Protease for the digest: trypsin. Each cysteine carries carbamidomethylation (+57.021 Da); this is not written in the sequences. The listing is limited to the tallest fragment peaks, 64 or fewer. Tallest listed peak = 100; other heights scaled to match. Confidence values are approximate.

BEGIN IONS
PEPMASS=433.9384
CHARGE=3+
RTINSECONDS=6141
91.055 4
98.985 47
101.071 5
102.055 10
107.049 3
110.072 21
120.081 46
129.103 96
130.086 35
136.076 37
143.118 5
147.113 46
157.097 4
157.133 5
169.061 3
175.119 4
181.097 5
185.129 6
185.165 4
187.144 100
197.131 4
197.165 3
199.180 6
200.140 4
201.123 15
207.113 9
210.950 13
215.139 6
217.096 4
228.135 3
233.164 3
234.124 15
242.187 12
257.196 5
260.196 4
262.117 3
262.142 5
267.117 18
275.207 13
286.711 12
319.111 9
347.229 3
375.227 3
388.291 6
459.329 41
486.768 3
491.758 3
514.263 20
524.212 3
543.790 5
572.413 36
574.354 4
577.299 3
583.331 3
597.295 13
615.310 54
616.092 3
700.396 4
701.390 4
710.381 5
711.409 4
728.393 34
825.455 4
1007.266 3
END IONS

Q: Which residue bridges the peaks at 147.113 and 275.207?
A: The step is 128.094; lysine (K) has residue mass 128.095 and matches it.

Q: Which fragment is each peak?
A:
mz,ion
147.113,y1
275.207,y2
388.291,y3
459.329,y4
572.413,y5
286.711,y5++
514.263,b4
615.310,b5
728.393,b6
129.103,y1-H2O
130.086,y1-NH3
257.196,y2-H2O
597.295,b5-H2O
710.381,b6-H2O
102.055,a1
700.396,a6

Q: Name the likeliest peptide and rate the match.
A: ERLDTLIALKK (confidence 99%)